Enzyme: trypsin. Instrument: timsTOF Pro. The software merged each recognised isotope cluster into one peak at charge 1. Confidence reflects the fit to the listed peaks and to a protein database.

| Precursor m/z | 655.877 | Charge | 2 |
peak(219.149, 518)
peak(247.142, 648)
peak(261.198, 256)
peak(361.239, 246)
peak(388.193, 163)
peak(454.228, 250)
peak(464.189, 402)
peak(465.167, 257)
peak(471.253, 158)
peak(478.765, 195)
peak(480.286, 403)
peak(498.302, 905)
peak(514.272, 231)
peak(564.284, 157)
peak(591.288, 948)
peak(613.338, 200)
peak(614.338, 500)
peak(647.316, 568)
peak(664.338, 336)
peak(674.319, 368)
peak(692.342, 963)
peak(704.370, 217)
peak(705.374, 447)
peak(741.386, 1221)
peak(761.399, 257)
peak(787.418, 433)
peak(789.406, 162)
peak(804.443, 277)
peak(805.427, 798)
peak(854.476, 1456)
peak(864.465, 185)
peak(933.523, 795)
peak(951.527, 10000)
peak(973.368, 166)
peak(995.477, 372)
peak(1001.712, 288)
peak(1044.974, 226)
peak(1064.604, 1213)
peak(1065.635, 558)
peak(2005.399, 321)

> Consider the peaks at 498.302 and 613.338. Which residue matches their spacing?
The step is 115.036; aspartate (D) has residue mass 115.027 and matches it.

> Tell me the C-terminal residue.
K = lysine.

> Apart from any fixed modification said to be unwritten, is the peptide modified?
No reportable modification.

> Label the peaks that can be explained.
[(361.24, "y3 +TIK"), (498.30, "y4 +H"), (613.34, "y5 +D"), (741.39, "y6 +Q"), (854.48, "y7 +L"), (951.53, "y8 +P"), (1064.60, "y9 +L"), (247.14, "b2 +FV"), (480.29, "y4-H2O"), (933.52, "y8-H2O"), (219.15, "a2"), (454.23, "PLQD internal"), (591.29, "PLQDH internal")]

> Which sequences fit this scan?
FVLPLQDHTIK
Estimated confidence: very high
Alternative assignments: none

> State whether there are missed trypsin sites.
No missed cleavages.

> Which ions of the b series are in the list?
b2.